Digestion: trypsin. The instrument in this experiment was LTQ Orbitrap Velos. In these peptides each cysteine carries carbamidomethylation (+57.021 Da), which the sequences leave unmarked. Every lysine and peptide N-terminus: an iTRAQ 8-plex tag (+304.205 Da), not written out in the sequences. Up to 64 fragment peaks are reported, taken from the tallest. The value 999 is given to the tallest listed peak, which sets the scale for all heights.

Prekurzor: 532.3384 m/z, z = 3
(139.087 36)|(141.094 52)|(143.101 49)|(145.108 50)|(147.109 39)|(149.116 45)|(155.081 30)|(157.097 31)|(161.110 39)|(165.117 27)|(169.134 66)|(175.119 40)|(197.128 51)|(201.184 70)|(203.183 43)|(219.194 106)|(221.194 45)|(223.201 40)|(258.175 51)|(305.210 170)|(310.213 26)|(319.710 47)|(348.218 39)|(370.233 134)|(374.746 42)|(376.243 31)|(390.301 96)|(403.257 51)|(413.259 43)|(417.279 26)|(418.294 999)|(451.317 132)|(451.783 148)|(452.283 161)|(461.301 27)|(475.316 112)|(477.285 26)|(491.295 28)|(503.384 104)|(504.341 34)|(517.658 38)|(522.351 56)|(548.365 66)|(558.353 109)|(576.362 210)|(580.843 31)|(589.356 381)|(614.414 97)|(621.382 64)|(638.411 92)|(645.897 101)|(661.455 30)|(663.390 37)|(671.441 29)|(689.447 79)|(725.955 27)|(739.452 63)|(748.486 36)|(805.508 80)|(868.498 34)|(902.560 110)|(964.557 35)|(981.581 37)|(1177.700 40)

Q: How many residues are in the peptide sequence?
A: A total of 11 residues.

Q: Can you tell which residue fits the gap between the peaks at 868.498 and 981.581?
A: The residue mass of leucine or isoleucine (L/I) is 113.084, which matches the gap of 113.083.

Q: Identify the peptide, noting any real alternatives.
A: IPVLETPIRPR (0.99)

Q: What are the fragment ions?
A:
418.294,b1
589.356,y10^2
305.210,whole tag
370.233,y6^2
614.414,b3
390.301,a1
638.411,y5
169.134,internal PV-CO
621.382,y5-NH3
739.452,y6
197.128,internal PV
319.710,y5^2
1177.700,y10
175.119,y1
981.581,y8
964.557,y8-NH3
868.498,y7
580.843,y10-NH3^2
491.295,y8^2
310.213,internal PVL